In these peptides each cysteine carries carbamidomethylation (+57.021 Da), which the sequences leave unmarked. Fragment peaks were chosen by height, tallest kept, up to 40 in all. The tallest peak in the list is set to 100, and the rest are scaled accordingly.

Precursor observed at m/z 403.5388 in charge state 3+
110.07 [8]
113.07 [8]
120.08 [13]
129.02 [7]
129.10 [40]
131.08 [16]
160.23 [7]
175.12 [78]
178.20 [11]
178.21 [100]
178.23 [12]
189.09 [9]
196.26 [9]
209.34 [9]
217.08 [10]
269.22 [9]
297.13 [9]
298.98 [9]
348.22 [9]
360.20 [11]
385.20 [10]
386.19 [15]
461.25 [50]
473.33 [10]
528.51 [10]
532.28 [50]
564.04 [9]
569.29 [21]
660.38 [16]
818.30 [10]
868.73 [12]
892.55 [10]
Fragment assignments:
175.12 y1+
360.20 y3+
461.25 y4+
532.28 y5+
660.38 y6+
569.29 y11++
131.08 a2+
189.09 internal SE-CO
217.08 internal SE
120.08 immonium F
Sequences that fit:
1) ASEGGFKATGQR (prob. 99%)
PTMs: none | Formula: C50H81N17O18 | Matched intensity: 45% | Bonds covered: 6 of 11 | From protein: Extracellular matrix protein 1 (ECM1, A0A5K1UPK1) | Residues: 20-31 | Peptide ends: one end was not made by the enzyme

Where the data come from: Biological source: Macaca mulatta. Experimental condition: material: depleted plasma; health: cortical injury of primary motor cortex; time: 14 days after injury (before second infusion). For digestion, trypsin was used. Acquisition: HCD on Orbitrap Fusion Lumos.